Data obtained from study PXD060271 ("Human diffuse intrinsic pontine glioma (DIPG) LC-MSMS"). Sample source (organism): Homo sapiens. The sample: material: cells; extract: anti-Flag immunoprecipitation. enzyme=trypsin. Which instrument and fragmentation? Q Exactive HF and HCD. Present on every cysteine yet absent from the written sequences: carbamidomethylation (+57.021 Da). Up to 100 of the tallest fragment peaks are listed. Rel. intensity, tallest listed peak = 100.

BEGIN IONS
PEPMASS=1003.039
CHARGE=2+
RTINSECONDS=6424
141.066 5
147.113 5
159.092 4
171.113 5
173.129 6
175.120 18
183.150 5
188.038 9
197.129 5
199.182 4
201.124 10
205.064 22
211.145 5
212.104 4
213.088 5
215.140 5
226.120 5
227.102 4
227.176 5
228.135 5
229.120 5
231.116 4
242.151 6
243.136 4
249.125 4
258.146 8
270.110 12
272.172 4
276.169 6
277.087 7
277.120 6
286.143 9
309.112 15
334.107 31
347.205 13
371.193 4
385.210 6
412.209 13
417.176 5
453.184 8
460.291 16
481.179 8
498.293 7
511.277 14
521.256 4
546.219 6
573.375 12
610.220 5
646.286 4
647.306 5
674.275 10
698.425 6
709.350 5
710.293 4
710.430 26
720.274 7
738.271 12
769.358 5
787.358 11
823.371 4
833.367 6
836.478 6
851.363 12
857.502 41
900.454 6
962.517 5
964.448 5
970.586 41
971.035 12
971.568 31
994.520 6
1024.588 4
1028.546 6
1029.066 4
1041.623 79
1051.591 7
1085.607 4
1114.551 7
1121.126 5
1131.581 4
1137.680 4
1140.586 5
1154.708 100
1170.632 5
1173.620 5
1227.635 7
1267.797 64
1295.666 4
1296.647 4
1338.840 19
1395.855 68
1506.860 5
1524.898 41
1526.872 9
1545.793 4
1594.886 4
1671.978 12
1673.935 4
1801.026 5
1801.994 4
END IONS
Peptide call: GM[Oxidation]EFEGAIIALFHLLATR, 99%
Modifications: oxidation on M2
Monoisotopic mass: 2004.0503 Da
Explained intensity: 69%
Cleavages seen: 16 of 17
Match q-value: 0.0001
Protein match: Protein transport protein Sec61 subunit alpha isoform 1 (SEC61A1, P61619)
Protein positions: 206-223
Species: Homo sapiens
Measured neutral mass: 2004.063 Da
Ions assigned:
m/z 141.066: b(2)-CH4SO
m/z 175.120: y(1)
m/z 199.182: int II-CO
m/z 205.064: b(2)
m/z 227.176: int II
m/z 242.151: int GAI
m/z 249.125: int EF-CO
m/z 270.110: b(3)-CH4SO
m/z 276.169: y(2)
m/z 277.087: int M[Oxidation]E
m/z 277.120: int EF
m/z 334.107: b(3)
m/z 347.205: y(3)
m/z 371.193: int EGAI
m/z 417.176: b(4)-CH4SO
m/z 453.184: a(4)
m/z 460.291: y(4)
m/z 481.179: b(4)
m/z 546.219: b(5)-CH4SO
m/z 573.375: y(5)
m/z 610.220: b(5)
m/z 698.425: y(13)²⁺
m/z 710.430: y(6)
m/z 720.274: b(7)-H2O
m/z 738.271: b(7)
m/z 823.371: a(8)
m/z 836.478: y(15)²⁺
m/z 851.363: b(8)
m/z 857.502: y(7)
m/z 900.454: b(9)-CH4SO
m/z 964.448: b(9)
m/z 970.586: y(8)
m/z 971.035: precursor-CH4SO²⁺
m/z 994.520: precursor-NH3²⁺
m/z 1024.588: y(9)-NH3
m/z 1041.623: y(9)
m/z 1137.680: y(10)-NH3
m/z 1154.708: y(10)
m/z 1267.797: y(11)
m/z 1338.840: y(12)
m/z 1395.855: y(13)
m/z 1524.898: y(14)
m/z 1545.793: b(14)
m/z 1671.978: y(15)
m/z 1801.026: y(16)